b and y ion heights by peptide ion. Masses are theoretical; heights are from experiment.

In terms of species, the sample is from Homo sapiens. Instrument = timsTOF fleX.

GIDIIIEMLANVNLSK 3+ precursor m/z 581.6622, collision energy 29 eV
<peaks>
754.435 38 [b7]
858.504 94 [y8]
885.475 100 [b8]
989.545 100 [y9]
1118.587 29 [y10]
</peaks>

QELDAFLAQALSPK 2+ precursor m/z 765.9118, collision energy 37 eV
<peaks>
827.499 100 [y8]
888.446 78 [b8]
974.567 22 [y9]
1016.505 27 [b9]
1045.604 100 [y10]
1160.631 96 [y11]
</peaks>

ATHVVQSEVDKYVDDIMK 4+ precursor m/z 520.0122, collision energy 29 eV
<peaks>
723.378 67 [b7]
785.377 18 [y13²⁺]
852.421 72 [b8]
883.423 90 [y7]
951.489 39 [b9]
1003.499 61 [y17²⁺]
1011.518 33 [y8]
1066.516 20 [b10]
1126.545 100 [y9]
</peaks>

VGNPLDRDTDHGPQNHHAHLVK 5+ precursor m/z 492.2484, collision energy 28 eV
<peaks>
687.861 100 [y12²⁺]
841.479 32 [y7]
955.522 82 [y8]
981.452 82 [b18²⁺]
1179.576 32 [y21²⁺]
</peaks>

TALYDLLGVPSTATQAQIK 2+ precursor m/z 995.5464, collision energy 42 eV
<peaks>
847.456 51 [b8]
946.524 52 [b9]
947.516 77 [y9]
1044.568 100 [y10]
1143.637 13 [y11]
1200.658 87 [y12]
</peaks>

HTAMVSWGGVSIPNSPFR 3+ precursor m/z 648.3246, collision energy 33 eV
<peaks>
717.368 14 [y6]
719.351 15 [b14²⁺]
811.393 66 [b16²⁺]
813.371 51 [b7]
830.452 32 [y7]
870.393 39 [b8]
917.484 100 [y8]
927.414 77 [b9]
1016.552 39 [y9]
1073.574 43 [y10]
1113.515 34 [b11]
1130.595 57 [y11]
</peaks>

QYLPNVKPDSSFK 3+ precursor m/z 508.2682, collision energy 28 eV
<peaks>
583.272 72 [y5]
697.869 100 [y12²⁺]
808.420 46 [y7]
1021.531 63 [y9]
1118.584 31 [y10]
</peaks>

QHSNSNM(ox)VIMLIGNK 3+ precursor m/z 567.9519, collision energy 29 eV
<peaks>
675.349 20 [y12²⁺]
721.350 100 [b13²⁺]
788.470 38 [y7]
887.538 95 [y8]
914.378 18 [b8]
1027.463 23 [b9]
1034.574 95 [y9]
</peaks>

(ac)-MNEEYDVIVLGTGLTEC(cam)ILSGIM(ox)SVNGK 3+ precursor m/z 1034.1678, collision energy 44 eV
<peaks>
821.419 17 [y8]
908.451 18 [y9]
923.345 100 [b7]
926.961 61 [y18²⁺]
983.503 28 [y19²⁺]
1021.535 56 [y10]
1033.037 34 [y20²⁺]
1036.429 62 [b8]
1089.579 56 [y21²⁺]
1135.498 30 [b9]
1139.113 29 [y22²⁺]
</peaks>

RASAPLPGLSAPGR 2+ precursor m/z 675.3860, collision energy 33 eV
<peaks>
950.542 100 [b10]
964.557 72 [y10]
1021.579 91 [b11]
1035.595 69 [y11]
1193.664 19 [y13]
</peaks>

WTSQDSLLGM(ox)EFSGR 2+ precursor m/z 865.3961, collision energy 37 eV
<peaks>
799.340 32 [y7]
818.368 28 [b7]
912.424 25 [y8]
931.452 66 [b8]
988.473 54 [b9]
1025.508 67 [y9]
1112.541 100 [y10]
1135.509 31 [b10]
1227.567 26 [y11]
</peaks>

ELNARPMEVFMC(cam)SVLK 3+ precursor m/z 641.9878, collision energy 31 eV
<peaks>
884.437 46 [y7]
897.957 100 [y15²⁺]
941.451 38 [b8]
983.505 93 [y8]
1040.519 36 [b9]
</peaks>